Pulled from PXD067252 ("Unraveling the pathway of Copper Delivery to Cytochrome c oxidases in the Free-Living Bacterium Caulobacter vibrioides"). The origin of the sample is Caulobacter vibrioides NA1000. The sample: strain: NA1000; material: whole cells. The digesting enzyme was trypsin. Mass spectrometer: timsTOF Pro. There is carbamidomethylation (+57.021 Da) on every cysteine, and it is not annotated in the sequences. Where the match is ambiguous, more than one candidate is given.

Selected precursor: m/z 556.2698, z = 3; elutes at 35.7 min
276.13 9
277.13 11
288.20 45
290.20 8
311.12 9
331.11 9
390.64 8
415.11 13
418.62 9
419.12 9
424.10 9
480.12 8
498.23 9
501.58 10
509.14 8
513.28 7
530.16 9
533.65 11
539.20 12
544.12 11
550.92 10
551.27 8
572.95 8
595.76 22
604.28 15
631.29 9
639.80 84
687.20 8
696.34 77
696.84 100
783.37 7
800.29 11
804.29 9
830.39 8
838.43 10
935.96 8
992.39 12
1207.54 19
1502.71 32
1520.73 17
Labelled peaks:
y11++ M+1	696.84
y10++	639.80
y11++	696.34
y2	288.20
y12-NH3	1502.71
y9-NH3++	595.76
y9	1207.54
y9++	604.28
b2	276.13
y10-NH3++	631.29
Proposed peptides:
1. FQIAPCFRDEDLR [80%]
2. anything else [20%]
Observed mass: 1665.788 Da